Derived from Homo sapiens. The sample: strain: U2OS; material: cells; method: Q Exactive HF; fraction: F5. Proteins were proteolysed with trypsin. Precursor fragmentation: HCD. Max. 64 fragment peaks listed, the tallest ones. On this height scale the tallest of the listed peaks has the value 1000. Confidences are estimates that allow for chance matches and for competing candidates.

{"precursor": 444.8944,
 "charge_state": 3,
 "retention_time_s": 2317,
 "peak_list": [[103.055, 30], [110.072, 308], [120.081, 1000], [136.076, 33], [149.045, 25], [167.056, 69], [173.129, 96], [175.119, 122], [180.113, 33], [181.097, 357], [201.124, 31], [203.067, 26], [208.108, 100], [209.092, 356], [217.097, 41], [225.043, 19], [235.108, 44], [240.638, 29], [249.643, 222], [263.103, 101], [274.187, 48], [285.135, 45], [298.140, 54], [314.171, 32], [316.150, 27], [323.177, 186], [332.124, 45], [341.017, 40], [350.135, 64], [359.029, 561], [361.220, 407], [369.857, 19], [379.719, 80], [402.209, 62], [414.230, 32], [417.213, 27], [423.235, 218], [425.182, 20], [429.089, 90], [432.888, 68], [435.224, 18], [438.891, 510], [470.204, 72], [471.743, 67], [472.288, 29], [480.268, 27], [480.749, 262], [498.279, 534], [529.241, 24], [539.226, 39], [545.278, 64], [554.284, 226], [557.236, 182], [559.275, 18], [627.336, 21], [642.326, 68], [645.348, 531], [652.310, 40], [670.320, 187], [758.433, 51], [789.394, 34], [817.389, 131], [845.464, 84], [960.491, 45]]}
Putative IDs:
  QPFDSIFHSVR (prob. 0.99)
Precursor mass error: -0.6 ppm | Explained intensity: 80% | Protein: E3 ubiquitin-protein ligase Topors (TOPORS, Q9NS56) | Organism: Homo sapiens | Neutral mass: 1331.661 Da
Annotated peaks:
- immonium H, 110.072
- immonium F, 120.081
- internal SI-CO, 173.129
- y1, 175.119
- internal SI, 201.124
- internal DS, 203.067
- b2-H2O, 208.108
- b2-NH3, 209.092
- internal FD-CO, 235.108
- y4-H2O++, 240.638
- y4++, 249.643
- internal FD, 263.103
- y2, 274.187
- internal FH, 285.135
- internal DSI-H2O, 298.140
- y5-H2O++, 314.171
- internal DSI, 316.150
- y5++, 323.177
- internal FDS-H2O, 332.124
- internal FDS, 350.135
- y3, 361.220
- y9+++, 369.857
- y6++, 379.719
- y10+++, 402.209
- y7-H2O++, 414.230
- y7++, 423.235
- prec-H2O+++, 438.891
- b4-H2O, 470.204
- y8-H2O++, 471.743
- y4-H2O, 480.268
- y8++, 480.749
- y4, 498.279
- y9-H2O++, 545.278
- y9++, 554.284
- b5-H2O, 557.236
- y5-H2O, 627.336
- y5, 645.348
- b6-H2O, 670.320
- y6, 758.433
- b7-H2O, 817.389
- y7, 845.464
- y8, 960.491